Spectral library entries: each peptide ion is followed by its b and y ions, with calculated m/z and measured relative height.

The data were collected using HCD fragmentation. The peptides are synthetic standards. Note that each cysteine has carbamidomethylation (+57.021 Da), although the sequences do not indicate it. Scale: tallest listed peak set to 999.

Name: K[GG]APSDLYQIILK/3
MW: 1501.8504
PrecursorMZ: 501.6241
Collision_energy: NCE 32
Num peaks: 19
147.113 490 y1
187.144 60 y3++
260.197 619 y2
314.182 549 b2
373.281 390 y3
389.247 130 y6++
445.224 40 b7++
445.789 70 y7++
486.365 420 y4
498.267 60 b4
613.294 879 b5
614.424 719 y5
726.378 999 b6
777.487 809 y6
889.441 110 b7
1005.598 60 y8
1017.500 130 b8
1092.630 70 y9
1130.584 60 b9

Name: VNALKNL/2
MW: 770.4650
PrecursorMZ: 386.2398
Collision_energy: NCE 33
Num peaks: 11
132.102 230 y1
214.119 699 b2
244.166 30 y4++
246.145 240 y2
285.156 310 b3
374.240 999 y3
398.240 40 b4
487.324 280 y4
558.361 240 y5
640.378 50 b6
672.404 250 y6

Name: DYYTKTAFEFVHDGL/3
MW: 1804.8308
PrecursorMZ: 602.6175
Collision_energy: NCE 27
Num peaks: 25
132.102 90 y1
189.123 20 y2
279.098 390 b2
304.150 20 y3
344.177 40 y6++
441.209 330 y4
442.161 40 b3
482.232 40 y8++
540.278 180 y5
543.209 30 b4
632.322 220 y11++
671.304 20 b5
682.846 350 y12++
687.346 310 y6
764.378 999 y13++
772.351 20 b6
816.389 190 y7
837.875 10 b14++
843.388 60 b7
963.457 120 y8
990.457 30 b8
1034.494 90 y9
1119.499 20 b9
1135.542 150 y10
1263.637 20 y11

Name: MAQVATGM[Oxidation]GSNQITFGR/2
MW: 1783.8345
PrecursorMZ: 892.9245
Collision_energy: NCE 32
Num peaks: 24
175.119 90 y1
203.085 190 b2
232.140 250 y2
331.143 999 b3
379.209 240 y3
430.212 190 b4
480.257 470 y4
501.249 70 b5
592.280 20 y11++
593.341 150 y5
602.297 40 b6
642.804 30 y12++
659.318 20 b7
678.322 20 y13++
721.399 70 y6
806.354 10 b8
835.442 110 y7
922.474 100 y8
979.496 400 y9
1126.531 90 y10
1183.552 300 y11
1284.600 380 y12
1355.637 380 y13
1454.706 110 y14

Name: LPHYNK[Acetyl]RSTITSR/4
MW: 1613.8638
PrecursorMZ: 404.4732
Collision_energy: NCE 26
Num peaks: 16
175.119 40 y1
182.103 10 y3++
211.144 10 b2
262.151 70 y2
348.203 20 b3
363.199 320 y3
468.916 340 y11+++
476.283 30 y4
495.788 20 y8++
501.267 999 y12+++
519.778 10 b8++
552.810 70 y9++
570.301 160 b9++
626.844 30 b10++
634.341 390 y10++
702.871 150 y11++

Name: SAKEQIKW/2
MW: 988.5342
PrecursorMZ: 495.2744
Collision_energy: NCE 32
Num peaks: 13
159.076 220 b2
205.097 899 y1
287.171 160 b3
333.192 749 y2
416.240 569 y6++
446.276 150 y3
451.758 200 y7++
544.273 709 b5
574.335 100 y4
657.357 999 b6
703.377 420 y5
785.452 220 b7
831.472 400 y6

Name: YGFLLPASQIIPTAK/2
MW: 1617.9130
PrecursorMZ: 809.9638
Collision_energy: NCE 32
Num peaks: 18
147.113 20 y1
218.150 60 y2
221.092 170 b2
368.160 899 b3
416.250 859 y4
481.245 330 b4
513.303 160 y10++
529.334 160 y5
569.845 40 y11++
594.329 70 b5
642.419 50 y6
770.477 20 y7
857.509 60 y8
928.546 40 y9
1025.599 999 y10
1090.593 10 b10
1138.683 120 y11
1251.767 30 y12

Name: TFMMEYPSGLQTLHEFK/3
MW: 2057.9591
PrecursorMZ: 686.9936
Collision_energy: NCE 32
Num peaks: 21
147.113 100 y1
249.123 709 b2
294.181 170 y2
380.164 160 b3
423.224 60 y3
536.793 40 y9++
560.283 180 y4
580.309 60 y10++
628.835 999 y11++
673.367 70 y5
710.367 370 y12++
774.414 130 y6
840.409 100 y14++
902.473 90 y7
905.929 90 y15++
1015.557 30 y8
1072.579 140 y9
1159.611 170 y10
1256.663 699 y11
1419.727 90 y12
1548.769 40 y13